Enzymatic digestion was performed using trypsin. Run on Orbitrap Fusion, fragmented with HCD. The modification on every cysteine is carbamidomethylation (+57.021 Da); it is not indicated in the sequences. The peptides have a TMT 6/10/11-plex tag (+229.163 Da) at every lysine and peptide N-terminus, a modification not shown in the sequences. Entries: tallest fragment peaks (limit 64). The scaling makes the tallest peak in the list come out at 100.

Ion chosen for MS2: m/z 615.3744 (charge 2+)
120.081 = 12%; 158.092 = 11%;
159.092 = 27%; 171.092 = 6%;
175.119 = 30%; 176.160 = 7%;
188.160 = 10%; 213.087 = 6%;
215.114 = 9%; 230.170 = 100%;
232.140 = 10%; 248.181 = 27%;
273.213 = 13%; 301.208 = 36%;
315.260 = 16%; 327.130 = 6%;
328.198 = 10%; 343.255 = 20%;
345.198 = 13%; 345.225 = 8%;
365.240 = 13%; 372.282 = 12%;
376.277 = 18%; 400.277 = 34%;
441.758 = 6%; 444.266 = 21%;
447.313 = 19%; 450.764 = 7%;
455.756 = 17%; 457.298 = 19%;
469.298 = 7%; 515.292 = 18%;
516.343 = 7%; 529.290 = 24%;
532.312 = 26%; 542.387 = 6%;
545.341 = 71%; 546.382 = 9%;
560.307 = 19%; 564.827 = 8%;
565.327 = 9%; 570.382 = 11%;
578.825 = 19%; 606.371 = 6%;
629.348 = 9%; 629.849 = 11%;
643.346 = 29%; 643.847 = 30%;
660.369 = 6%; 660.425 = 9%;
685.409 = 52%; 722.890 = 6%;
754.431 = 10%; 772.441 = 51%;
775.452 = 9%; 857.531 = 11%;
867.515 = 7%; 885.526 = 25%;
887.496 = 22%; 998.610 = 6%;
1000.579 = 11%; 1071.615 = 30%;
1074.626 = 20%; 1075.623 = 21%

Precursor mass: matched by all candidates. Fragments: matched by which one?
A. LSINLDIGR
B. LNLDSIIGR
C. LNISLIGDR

The answer is B, LNLDSIIGR. The counts of b and y ions that match are 7 for A, 13 for B and 6 for C.

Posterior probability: 0.99
Fragment assignments: 230.170 -> whole tag | 545.341 -> y5 | 685.409 -> b4 | 772.441 -> b5 | 175.119 -> y1 | 643.346 -> y6-NH3 | 885.526 -> b6 | 887.496 -> y8 | 343.255 -> b1 | 457.298 -> b2 | 315.260 -> a1 | 158.092 -> y1-NH3 | 570.382 -> b3 | 857.531 -> a6 | 232.140 -> y2 | 328.198 -> y3-NH3 | 754.431 -> b5-H2O | 215.114 -> y2-NH3 | 345.225 -> y3 | 867.515 -> b6-H2O | 542.387 -> a3 | 998.610 -> b7 | 606.371 -> parent-H2O++ | 660.369 -> y6